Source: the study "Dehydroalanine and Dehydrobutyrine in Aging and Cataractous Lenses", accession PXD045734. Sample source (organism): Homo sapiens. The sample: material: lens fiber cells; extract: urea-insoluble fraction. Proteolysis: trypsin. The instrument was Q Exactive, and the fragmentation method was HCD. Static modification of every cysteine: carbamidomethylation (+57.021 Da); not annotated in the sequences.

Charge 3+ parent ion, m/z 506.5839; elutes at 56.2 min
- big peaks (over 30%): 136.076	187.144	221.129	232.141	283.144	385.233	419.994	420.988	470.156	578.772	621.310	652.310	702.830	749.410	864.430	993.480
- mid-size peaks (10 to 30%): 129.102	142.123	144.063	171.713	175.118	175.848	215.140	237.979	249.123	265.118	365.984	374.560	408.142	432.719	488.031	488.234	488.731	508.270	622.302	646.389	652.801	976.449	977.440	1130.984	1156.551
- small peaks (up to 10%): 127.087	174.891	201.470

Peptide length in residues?
It has 12 residues.

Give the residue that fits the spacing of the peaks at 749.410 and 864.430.
Between the peaks lies a gap of 115.020, matching aspartate (D), for which the residue mass is 115.027.

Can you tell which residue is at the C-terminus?
That is arginine (R).

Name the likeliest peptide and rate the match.
1. ITFYEDKNFQGR, probability 99%

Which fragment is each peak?
136.076 (immonium Y) | 175.118 (y1) | 187.144 (a2) | 215.140 (b2) | 221.129 (int(TF-28)) | 232.141 (y2) | 249.123 (int(TF)) | 408.142 (int(YED)) | 432.719 (y7^2+) | 488.234 (y8-18^2+) | 488.731 (y8-17^2+) | 578.772 (y9^2+) | 621.310 (y5) | 652.310 (y10^2+) | 702.830 (y11^2+) | 749.410 (y6) | 864.430 (y7) | 976.449 (y8-17) | 993.480 (y8) | 1156.551 (y9)